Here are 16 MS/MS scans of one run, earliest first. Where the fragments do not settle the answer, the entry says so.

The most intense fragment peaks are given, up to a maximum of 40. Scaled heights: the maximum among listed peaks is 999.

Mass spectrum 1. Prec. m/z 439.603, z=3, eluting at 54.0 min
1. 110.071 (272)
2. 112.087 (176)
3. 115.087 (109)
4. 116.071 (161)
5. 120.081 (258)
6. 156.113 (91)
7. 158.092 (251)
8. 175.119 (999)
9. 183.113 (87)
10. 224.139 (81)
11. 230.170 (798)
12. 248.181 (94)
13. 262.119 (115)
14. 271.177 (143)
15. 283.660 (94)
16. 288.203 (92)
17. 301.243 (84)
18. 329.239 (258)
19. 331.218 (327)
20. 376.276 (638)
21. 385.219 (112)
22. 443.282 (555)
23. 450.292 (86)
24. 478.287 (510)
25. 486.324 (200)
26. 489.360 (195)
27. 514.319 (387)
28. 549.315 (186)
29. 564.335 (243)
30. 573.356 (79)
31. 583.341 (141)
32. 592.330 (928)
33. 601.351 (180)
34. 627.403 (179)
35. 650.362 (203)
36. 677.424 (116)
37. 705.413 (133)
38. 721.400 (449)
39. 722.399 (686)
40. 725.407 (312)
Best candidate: (+229.16)-VNASAS(-18.01)SLK(+229.16)
Posterior probability: 45%
Other candidates: (+229.16)-VNASASS(-18.01)LK(+229.16) [40%]
The site of the modification is ambiguous.
Organism: Homo sapiens
Annotation, taking the likeliest candidate: 230.170 -> cleaved tag, 376.276 -> y1, 443.282 -> b2, 514.319 -> b3, 329.239 -> b1, 486.324 -> a3, 489.360 -> y2, 601.351 -> b4, 627.403 -> y4-H2O, 583.341 -> b4-H2O, 301.243 -> a1, 573.356 -> a4

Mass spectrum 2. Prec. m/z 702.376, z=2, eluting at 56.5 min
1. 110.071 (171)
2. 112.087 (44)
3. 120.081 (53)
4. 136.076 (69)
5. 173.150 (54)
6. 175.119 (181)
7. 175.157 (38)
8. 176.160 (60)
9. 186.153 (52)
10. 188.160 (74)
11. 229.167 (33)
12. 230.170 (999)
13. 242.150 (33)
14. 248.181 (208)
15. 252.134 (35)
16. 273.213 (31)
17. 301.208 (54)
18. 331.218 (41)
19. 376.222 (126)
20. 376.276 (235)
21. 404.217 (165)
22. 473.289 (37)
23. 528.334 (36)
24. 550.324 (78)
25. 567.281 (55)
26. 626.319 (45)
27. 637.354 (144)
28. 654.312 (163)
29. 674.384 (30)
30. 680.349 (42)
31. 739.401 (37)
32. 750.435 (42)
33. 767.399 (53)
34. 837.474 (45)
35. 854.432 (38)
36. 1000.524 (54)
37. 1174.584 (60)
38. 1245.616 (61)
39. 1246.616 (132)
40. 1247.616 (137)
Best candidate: [+229.1629]-C[+71.0371]YSISC[+71.0371]K[+229.1629]
Posterior probability: 90%
Other candidates: n/a
Annotation: 230.170 -> cleaved tag, 376.276 -> y1, 404.217 -> b1, 654.312 -> b3, 637.354 -> y3, 376.222 -> a1, 550.324 -> y2, 136.076 -> imm. Y, 567.281 -> b2, 1000.524 -> y6, 767.399 -> b4, 626.319 -> a3, 837.474 -> y5, 750.435 -> y4, 854.432 -> b5, 739.401 -> a4

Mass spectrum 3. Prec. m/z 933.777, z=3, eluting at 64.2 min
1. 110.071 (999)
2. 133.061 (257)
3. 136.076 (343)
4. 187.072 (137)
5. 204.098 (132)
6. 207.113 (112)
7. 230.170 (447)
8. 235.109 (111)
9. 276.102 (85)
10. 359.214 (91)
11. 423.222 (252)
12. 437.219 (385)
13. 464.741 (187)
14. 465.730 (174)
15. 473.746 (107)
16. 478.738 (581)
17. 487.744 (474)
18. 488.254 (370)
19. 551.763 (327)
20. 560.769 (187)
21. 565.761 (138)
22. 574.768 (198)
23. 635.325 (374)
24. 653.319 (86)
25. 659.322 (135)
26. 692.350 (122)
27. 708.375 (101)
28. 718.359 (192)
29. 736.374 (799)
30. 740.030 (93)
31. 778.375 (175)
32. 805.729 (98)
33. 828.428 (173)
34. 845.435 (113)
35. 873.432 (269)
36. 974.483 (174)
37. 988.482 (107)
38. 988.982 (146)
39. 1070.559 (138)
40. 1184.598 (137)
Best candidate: [+229.1629]-EEFTHTC[+71.0371]PEDK[+229.1629]EIENTYAN
Posterior probability: 90%
Other candidates: n/a
Organism: Homo sapiens
Annotation: 110.071 -> imm. H, 736.374 -> b4, 478.738 -> b6-H2O++, 487.744 -> b6++, 230.170 -> cleaved tag, 437.219 -> b5++, 635.325 -> b3, 488.254 -> b2, 136.076 -> imm. Y, 873.432 -> b5, 133.061 -> y1, 574.768 -> b7++, 718.359 -> b4-H2O, 974.483 -> b6, 828.428 -> int. PEDK[+229.1629]E, 988.982 -> b12++ 13C, 565.761 -> b7-H2O++, 187.072 -> y2-NH3, 204.098 -> y2, 845.435 -> a5, 207.113 -> int. YA-CO, 235.109 -> int. YA, 988.482 -> b12++, 708.375 -> a4, 359.214 -> b1, 276.102 -> int. TC[+71.0371]

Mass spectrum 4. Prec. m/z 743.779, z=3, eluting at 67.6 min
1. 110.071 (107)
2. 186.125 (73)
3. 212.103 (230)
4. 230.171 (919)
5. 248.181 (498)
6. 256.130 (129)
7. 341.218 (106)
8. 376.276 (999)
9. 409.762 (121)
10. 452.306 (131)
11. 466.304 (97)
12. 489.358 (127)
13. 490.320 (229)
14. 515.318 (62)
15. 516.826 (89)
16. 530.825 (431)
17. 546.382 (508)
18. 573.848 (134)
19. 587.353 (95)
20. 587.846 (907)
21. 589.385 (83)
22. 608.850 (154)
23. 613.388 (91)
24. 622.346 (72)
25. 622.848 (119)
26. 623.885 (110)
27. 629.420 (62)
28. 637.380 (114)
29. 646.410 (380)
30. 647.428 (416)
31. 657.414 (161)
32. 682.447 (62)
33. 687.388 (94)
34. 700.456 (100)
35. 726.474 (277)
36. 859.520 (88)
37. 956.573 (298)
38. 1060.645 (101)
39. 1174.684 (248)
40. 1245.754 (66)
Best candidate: (+229.16)-K(+229.16)SGSLENVPNVGVNK(+229.16)
Posterior probability: 99%
Other candidates: n/a
Organism: Homo sapiens
Peptide ends: one end was not made by the enzyme
Annotation: 376.276 -> y1, 230.171 -> cleaved tag, 587.846 -> b7++, 530.825 -> b6++, 646.410 -> y4, 956.573 -> y7, 1174.684 -> b7, 212.103 -> int. PN, 490.320 -> y2, 409.762 -> b4++, 637.380 -> b8++, 1060.645 -> b6, 466.304 -> b5++, 859.520 -> y6, 589.385 -> y3

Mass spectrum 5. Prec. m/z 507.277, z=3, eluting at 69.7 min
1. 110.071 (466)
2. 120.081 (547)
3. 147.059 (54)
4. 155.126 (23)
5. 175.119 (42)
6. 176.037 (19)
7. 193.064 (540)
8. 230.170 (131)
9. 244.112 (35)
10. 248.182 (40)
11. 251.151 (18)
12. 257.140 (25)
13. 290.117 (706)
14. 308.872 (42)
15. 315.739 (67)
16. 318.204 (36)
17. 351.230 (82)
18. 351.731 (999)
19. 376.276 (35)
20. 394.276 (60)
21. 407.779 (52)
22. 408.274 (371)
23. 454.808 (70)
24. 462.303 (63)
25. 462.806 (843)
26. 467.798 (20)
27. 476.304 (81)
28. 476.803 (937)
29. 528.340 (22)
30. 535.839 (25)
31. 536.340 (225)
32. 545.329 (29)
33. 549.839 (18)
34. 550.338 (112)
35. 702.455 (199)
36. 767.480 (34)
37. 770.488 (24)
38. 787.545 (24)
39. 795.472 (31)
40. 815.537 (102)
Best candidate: [+229.1629]-K[+229.1629]DIHFMPC[+71.0371]
Posterior probability: 70%
Other candidates: n/a
Annotation: 351.731 -> b2++, 476.803 -> b4++, 290.117 -> y2, 120.081 -> imm. F, 193.064 -> y1, 110.071 -> imm. H, 408.274 -> b3++, 702.455 -> b2, 230.170 -> cleaved tag, 550.338 -> b5++, 815.537 -> b3, 787.545 -> a3, 467.798 -> b4-H2O++, 251.151 -> int. IH

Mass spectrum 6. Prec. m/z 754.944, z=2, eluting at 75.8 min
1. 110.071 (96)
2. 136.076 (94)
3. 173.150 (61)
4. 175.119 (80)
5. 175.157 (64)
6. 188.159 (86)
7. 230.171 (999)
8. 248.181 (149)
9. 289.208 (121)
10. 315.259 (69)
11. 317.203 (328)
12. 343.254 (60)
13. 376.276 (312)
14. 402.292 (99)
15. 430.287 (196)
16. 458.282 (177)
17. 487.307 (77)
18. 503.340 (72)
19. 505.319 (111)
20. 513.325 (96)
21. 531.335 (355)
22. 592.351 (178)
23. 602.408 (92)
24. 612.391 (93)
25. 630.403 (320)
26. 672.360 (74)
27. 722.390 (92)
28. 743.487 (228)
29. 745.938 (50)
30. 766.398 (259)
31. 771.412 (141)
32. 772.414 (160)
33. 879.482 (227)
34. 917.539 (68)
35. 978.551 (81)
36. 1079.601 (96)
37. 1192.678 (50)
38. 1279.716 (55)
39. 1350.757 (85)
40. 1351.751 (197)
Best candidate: [+229.1629]-SLTVLC[+71.0371]SEK[+229.1629]
Posterior probability: 90%
Other candidates: n/a
Organism: Homo sapiens
Annotation: 230.171 -> cleaved tag, 531.335 -> b3, 317.203 -> b1, 630.403 -> b4, 376.276 -> y1, 766.398 -> y4, 743.487 -> b5, 879.482 -> y5, 430.287 -> b2, 592.351 -> y3, 289.208 -> a1, 505.319 -> y2, 402.292 -> a2, 1079.601 -> y7, 513.325 -> b3-H2O, 612.391 -> b4-H2O, 602.408 -> a4, 978.551 -> y6, 487.307 -> y2-H2O, 503.340 -> a3, 917.539 -> b6, 1192.678 -> y8, 745.938 -> precursor-H2O++

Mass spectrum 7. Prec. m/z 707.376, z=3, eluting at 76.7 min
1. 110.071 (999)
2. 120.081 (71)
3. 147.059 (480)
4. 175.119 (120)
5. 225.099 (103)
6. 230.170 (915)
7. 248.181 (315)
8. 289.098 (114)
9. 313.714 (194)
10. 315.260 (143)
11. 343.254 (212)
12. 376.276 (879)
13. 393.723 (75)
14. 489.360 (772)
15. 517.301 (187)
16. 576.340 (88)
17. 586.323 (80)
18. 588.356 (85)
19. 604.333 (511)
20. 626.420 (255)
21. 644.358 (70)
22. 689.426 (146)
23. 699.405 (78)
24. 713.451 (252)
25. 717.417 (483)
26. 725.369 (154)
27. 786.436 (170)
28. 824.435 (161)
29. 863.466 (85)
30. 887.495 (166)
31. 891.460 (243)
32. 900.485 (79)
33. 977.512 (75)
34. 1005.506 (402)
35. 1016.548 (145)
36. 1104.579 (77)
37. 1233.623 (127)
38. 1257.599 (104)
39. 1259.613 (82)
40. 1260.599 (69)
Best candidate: [+229.1629]-LC[+71.0371]SLC[+71.0371]NVEC[+71.0371]SHLK[+229.1629]
Posterior probability: 90%
Other candidates: n/a
Organism: Homo sapiens
Annotation: 110.071 -> imm. H, 230.170 -> cleaved tag, 376.276 -> y1, 489.360 -> y2, 604.333 -> b3, 717.417 -> b4, 1005.506 -> b6, 626.420 -> y3, 713.451 -> y4, 891.460 -> b5, 343.254 -> b1, 313.714 -> y3++, 517.301 -> b2, 887.495 -> y5, 689.426 -> a4, 1016.548 -> y6, 315.260 -> a1, 1233.623 -> b8, 289.098 -> int. C[+71.0371]N, 225.099 -> int. SH, 576.340 -> a3, 863.466 -> a5, 586.323 -> b3-H2O, 699.405 -> b4-H2O, 1104.579 -> b7, 977.512 -> a6

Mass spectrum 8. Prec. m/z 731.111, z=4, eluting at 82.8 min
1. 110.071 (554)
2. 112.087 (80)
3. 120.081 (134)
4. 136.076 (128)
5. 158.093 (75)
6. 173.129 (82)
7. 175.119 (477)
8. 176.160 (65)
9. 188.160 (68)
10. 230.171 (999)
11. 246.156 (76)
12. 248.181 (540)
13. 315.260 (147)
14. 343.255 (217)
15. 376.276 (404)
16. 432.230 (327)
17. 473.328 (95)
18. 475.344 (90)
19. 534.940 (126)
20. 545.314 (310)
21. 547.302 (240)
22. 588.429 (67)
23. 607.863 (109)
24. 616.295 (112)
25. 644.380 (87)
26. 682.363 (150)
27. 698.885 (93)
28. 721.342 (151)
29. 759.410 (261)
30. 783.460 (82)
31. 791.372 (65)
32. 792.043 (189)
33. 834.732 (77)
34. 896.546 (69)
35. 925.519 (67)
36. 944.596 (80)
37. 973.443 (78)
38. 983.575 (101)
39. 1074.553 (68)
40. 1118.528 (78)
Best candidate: (+229.16)-SDIVDSLDEDRLREQEEDQMLR via the M+1 peak
Posterior probability: 90%
Other candidates: n/a
Organism: Homo sapiens
Annotation: 230.171 -> cleaved tag, 175.119 -> y1, 432.230 -> b2, 545.314 -> b3, 759.410 -> b5, 547.302 -> y4, 792.043 -> b18+++, 721.342 -> y17+++, 534.940 -> y12+++, 616.295 -> y14+++, 644.380 -> b4, 112.087 -> imm. R-NH3, 834.732 -> b19+++, 158.093 -> y1-NH3, 1074.553 -> b8, 791.372 -> y6

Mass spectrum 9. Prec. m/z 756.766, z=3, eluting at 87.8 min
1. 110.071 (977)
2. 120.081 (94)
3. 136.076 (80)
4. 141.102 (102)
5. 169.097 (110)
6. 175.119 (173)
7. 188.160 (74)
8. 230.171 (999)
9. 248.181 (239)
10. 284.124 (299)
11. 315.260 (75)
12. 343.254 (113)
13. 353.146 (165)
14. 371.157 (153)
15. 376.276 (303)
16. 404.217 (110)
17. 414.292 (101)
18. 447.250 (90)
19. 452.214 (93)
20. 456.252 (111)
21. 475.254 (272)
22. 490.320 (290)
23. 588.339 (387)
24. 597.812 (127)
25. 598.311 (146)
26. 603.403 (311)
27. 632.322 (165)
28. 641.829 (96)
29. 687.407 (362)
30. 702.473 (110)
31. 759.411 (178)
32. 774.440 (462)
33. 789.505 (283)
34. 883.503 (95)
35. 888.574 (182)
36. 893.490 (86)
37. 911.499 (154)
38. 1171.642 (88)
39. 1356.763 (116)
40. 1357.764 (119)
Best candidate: [+229.1629]-C[+71.0371]AIVSHPADSVVSVLNK[+229.1629]
Posterior probability: 90%
Other candidates: n/a
Organism: Homo sapiens
Annotation: 230.171 -> cleaved tag, 110.071 -> imm. H, 774.440 -> b5, 588.339 -> b3, 687.407 -> b4, 603.403 -> y3, 376.276 -> y1, 284.124 -> int. PAD, 490.320 -> y2, 789.505 -> y5, 475.254 -> b2, 888.574 -> y6, 632.322 -> b10-H2O++, 911.499 -> b6, 371.157 -> int. PADS, 598.311 -> b9++ 13C, 597.812 -> b9++, 456.252 -> b6++, 702.473 -> y4, 404.217 -> b1, 169.097 -> int. PA, 141.102 -> int. PA-CO, 883.503 -> a6, 893.490 -> b6-H2O

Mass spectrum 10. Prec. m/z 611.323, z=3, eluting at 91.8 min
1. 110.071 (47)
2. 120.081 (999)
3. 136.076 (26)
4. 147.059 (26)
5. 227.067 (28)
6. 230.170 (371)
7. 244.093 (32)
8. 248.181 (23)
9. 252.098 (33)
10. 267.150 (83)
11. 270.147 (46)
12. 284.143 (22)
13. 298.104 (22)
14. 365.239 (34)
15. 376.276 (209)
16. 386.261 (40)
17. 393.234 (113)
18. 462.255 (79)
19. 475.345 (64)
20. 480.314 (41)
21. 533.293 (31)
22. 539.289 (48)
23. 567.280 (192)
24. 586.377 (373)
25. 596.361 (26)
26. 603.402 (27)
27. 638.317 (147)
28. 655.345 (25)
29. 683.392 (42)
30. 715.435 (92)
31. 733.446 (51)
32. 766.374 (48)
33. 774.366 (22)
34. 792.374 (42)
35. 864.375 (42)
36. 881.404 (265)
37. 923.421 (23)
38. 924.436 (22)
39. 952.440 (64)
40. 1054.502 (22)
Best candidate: [+229.1629]-YC[+71.0371]AQDAFFQ[-17.0265]VK[+229.1629]
Posterior probability: 30%
Other candidates: n/a
Annotation: 120.081 -> imm. F, 586.377 -> y3, 230.170 -> cleaved tag, 881.404 -> b5, 376.276 -> y1, 567.280 -> b2, 638.317 -> b3, 393.234 -> b1, 715.435 -> y4-H2O, 475.345 -> y2, 952.440 -> b6, 733.446 -> y4, 766.374 -> b4, 539.289 -> a2, 864.375 -> b5-NH3, 365.239 -> a1, 244.093 -> int. QD, 136.076 -> imm. Y

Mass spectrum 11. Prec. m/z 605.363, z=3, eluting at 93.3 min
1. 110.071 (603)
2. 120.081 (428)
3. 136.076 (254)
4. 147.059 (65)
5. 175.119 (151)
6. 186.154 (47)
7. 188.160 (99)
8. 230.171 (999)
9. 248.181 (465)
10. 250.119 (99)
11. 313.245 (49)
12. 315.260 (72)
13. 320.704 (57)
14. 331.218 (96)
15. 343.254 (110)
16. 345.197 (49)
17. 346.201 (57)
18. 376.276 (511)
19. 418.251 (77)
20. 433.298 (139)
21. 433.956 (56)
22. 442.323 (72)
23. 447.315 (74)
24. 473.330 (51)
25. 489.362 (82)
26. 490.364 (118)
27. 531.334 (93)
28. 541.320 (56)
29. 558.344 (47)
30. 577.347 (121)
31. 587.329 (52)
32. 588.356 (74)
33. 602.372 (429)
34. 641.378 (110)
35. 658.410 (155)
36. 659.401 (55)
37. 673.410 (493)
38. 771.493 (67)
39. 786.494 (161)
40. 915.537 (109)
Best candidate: (+229.16)-TSLAALEQIQT(-18.01)AK(+229.16)
Posterior probability: 85%
Other candidates: n/a
Organism: Homo sapiens
Annotation: 230.171 -> cleaved tag, 376.276 -> y1, 673.410 -> b5, 602.372 -> b4, 786.494 -> b6, 658.410 -> y4, 641.378 -> y4-NH3, 915.537 -> b7, 331.218 -> b1, 531.334 -> b3, 418.251 -> b2, 447.315 -> y2, 771.493 -> y5, 320.704 -> y4-H2O++

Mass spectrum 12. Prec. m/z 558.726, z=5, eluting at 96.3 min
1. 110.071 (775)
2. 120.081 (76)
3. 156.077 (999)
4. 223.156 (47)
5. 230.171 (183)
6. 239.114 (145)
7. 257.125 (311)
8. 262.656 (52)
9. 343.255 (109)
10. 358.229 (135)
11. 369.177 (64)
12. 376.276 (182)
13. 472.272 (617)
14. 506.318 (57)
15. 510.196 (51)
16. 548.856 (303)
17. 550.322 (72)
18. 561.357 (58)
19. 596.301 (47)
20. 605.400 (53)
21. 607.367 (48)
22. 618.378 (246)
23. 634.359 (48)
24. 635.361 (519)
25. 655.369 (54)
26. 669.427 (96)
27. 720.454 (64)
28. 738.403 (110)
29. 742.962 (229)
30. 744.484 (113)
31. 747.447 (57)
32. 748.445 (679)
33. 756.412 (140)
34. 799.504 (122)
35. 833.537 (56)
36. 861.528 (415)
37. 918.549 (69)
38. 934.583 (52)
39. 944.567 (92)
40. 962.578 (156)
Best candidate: (+229.16)-QNPLDEQHIFQLPVRPTAVK(+229.16) via the M+1 peak
Posterior probability: 90%
Other candidates: n/a
Organism: Homo sapiens
Annotation: 110.071 -> imm. H, 472.272 -> b2, 548.856 -> y8++, 742.962 -> y11++, 230.171 -> cleaved tag, 376.276 -> y1, 358.229 -> b1, 799.504 -> y12++, 744.484 -> y5, 669.427 -> y10++, 120.081 -> imm. F, 605.400 -> y9++, 510.196 -> int. DEQH, 596.301 -> b8++

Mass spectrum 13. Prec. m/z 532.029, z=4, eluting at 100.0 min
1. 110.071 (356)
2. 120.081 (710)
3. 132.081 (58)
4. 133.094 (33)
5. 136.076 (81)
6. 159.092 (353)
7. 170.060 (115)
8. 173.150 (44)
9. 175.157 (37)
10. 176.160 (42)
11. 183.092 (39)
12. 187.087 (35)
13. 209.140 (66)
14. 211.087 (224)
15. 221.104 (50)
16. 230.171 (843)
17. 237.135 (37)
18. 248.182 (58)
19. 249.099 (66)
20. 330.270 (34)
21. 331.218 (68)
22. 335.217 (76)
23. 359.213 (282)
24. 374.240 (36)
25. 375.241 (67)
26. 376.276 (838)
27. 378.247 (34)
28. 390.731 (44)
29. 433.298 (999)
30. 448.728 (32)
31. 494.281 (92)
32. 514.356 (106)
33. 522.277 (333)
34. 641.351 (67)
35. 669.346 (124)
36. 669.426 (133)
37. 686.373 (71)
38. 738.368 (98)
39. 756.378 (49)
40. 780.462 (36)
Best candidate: (+229.16)-EYFSWE(-18.01)GAFQHVGK(+229.16)
Posterior probability: 70%
Other candidates: (+229.16)-EYFS(-18.01)WEGAFQHVGK(+229.16) [5%]
The site of the modification is ambiguous.
Annotation, taking the likeliest candidate: 433.298 -> y2, 230.171 -> cleaved tag, 376.276 -> y1, 120.081 -> imm. F, 110.071 -> imm. H, 159.092 -> imm. W, 522.277 -> b2, 359.213 -> b1, 669.426 -> y4, 669.346 -> b3, 514.356 -> y3-H2O, 738.368 -> b4-H2O, 494.281 -> a2, 136.076 -> imm. Y, 335.217 -> y4++, 331.218 -> a1, 641.351 -> a3, 209.140 -> int. HV-CO, 756.378 -> b4, 390.731 -> y5-NH3++, 237.135 -> int. HV, 780.462 -> y5-NH3

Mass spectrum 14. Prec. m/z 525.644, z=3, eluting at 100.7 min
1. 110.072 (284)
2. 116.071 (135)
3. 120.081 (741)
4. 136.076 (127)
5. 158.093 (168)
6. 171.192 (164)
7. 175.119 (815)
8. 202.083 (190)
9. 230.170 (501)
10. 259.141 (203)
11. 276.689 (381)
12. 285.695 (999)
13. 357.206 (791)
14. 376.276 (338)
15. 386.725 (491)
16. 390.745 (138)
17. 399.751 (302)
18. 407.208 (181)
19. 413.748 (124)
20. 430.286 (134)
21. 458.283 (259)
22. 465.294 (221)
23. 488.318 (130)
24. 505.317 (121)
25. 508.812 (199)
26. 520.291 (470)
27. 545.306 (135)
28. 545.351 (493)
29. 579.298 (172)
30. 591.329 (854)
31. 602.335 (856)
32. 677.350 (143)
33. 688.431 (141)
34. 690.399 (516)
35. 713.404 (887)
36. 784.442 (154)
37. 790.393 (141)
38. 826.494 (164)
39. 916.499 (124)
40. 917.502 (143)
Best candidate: (+229.16)-SLDGISNIGSIIR via the M+1 peak
Posterior probability: 99%
Other candidates: n/a
Organism: Homo sapiens
Annotation: 602.335 -> b4, 175.119 -> y1, 230.170 -> cleaved tag, 545.351 -> y5, 158.093 -> y1-NH3, 784.442 -> b6-H2O, 917.502 -> b7 13C, 545.306 -> b3, 430.286 -> b2, 488.318 -> y4, 916.499 -> b7

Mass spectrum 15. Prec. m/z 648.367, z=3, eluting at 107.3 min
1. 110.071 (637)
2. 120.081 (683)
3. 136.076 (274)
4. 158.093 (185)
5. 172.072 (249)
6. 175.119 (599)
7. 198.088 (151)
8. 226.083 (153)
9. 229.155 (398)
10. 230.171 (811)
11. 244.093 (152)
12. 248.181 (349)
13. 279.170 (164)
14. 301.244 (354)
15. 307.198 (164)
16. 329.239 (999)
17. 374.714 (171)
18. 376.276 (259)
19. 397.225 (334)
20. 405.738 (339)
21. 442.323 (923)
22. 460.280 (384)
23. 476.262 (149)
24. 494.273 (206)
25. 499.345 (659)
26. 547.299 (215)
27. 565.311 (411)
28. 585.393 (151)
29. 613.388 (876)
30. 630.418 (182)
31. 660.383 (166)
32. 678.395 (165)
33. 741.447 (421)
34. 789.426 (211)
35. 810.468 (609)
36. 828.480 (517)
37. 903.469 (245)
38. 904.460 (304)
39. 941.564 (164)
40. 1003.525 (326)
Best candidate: (+229.16)-VIGNQSLVNE(-18.01)LAFTAR
Posterior probability: 55%
Other candidates: (+229.16)-VIGNQSLVNELAFT(-18.01)AR [30%]
The site of the modification is ambiguous.
Organism: Homo sapiens
Annotation, taking the likeliest candidate: 329.239 -> b1, 442.323 -> b2, 613.388 -> b4, 230.171 -> cleaved tag, 120.081 -> imm. F, 499.345 -> b3, 810.468 -> b6-H2O, 175.119 -> y1, 828.480 -> b6, 741.447 -> b5, 565.311 -> y5, 301.244 -> a1, 172.072 -> int. GN, 903.469 -> y8, 547.299 -> y5-H2O, 789.426 -> y7, 494.273 -> y4, 158.093 -> y1-NH3, 660.383 -> y6-H2O, 678.395 -> y6, 941.564 -> b7, 226.083 -> int. NE(-18.01), 585.393 -> a4, 198.088 -> int. NE(-18.01)-CO, 476.262 -> y4-H2O

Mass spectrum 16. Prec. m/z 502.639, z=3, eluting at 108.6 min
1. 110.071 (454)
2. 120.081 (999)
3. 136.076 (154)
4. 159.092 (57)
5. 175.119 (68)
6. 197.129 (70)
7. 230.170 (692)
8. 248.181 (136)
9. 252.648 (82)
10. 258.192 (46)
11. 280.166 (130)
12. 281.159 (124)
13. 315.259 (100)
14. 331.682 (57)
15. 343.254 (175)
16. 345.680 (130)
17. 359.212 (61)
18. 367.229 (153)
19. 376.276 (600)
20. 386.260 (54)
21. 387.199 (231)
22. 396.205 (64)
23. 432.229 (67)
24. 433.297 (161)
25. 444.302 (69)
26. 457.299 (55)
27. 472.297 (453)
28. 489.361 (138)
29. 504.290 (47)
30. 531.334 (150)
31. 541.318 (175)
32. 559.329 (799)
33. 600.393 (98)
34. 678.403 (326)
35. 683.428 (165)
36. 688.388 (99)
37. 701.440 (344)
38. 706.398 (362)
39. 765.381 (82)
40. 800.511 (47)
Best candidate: (+229.16)-IESFVET(-18.01)LK(+229.16)
Posterior probability: 70%
Other candidates: (+229.16)-IESFVE(-18.01)TLK(+229.16) [20%]
The site of the modification is ambiguous.
Organism: Homo sapiens
Annotation, taking the likeliest candidate: 120.081 -> imm. F, 559.329 -> b3, 230.170 -> cleaved tag, 376.276 -> y1, 472.297 -> b2, 706.398 -> b4, 701.440 -> y4, 678.403 -> a4, 343.254 -> b1, 541.318 -> b3-H2O, 683.428 -> y4-H2O, 531.334 -> a3, 489.361 -> y2, 315.259 -> a1, 688.388 -> b4-H2O, 197.129 -> int. T(-18.01)L, 444.302 -> a2, 800.511 -> y5

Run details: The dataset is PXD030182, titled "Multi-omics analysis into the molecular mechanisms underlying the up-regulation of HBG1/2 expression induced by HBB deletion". The sample was obtained from Homo sapiens. FASP trypsin digestion, 6-plex TMT labelling, HPLC peptide fractionation, TiO2 phosphopeptide enrichment; nano-LC (EASY-nLC 1000) C18 gradient with formic acid/acetonitrile, Orbitrap Exploris 480, DDA top-15 HCD. Sample conditions: strain: HUDEP2; material: cells; mixed conditions: wild type and HBB knockout. Digest: trypsin. Fragmentation: HCD.